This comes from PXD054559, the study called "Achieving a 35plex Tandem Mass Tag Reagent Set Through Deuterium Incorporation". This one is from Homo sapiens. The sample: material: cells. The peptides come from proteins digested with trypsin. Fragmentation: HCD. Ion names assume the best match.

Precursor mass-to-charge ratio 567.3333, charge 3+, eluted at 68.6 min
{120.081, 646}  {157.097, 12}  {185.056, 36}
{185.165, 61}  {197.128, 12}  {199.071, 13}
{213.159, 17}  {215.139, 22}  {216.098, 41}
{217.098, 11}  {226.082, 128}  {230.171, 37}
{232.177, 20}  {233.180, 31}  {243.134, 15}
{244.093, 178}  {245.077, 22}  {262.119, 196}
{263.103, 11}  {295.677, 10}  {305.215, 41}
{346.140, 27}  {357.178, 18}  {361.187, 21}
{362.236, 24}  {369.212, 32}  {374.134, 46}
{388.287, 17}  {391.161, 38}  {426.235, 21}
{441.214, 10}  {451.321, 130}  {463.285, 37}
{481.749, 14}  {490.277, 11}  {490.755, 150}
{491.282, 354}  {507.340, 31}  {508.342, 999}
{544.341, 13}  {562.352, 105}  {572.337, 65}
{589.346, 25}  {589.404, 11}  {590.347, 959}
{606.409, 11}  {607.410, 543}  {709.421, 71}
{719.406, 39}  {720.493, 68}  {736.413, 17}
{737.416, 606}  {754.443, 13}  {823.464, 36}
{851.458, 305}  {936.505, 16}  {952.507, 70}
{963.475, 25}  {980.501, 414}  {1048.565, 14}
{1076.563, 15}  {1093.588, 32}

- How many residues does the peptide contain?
  The peptide has 10 residues.

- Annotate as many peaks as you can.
  120.081 [F immonium] | 157.097 [internal-VG] | 185.165 [internal-LV-CO] | 213.159 [internal-LV] | 215.139 [internal-EL-CO] | 216.098 [internal-NE-CO] | 226.082 [internal-NE-H2O] | 243.134 [internal-EL] | 244.093 [internal-NE] | 262.119 [internal-FN] | 305.215 [whole tag] | 357.178 [internal-NEL] | 361.187 [internal-VFN] | 362.236 [b1] | 391.161 [internal-FNE] | 451.321 [y1] | 463.285 [a2] | 491.282 [b2] | 508.342 [y2] | 562.352 [a3] | 572.337 [b3-H2O] | 590.347 [b3] | 607.410 [y3] | 709.421 [a4] | 719.406 [b4-H2O] | 720.493 [y4] | 737.416 [b4] | 823.464 [a5] | 851.458 [b5] | 952.507 [a6] | 963.475 [b6-NH3] | 980.501 [b6] | 1076.563 [b7-NH3] | 1093.588 [b7]

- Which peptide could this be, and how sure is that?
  {"(tmtpro)-GEVFNELVGK(tmtpro)": 0.99}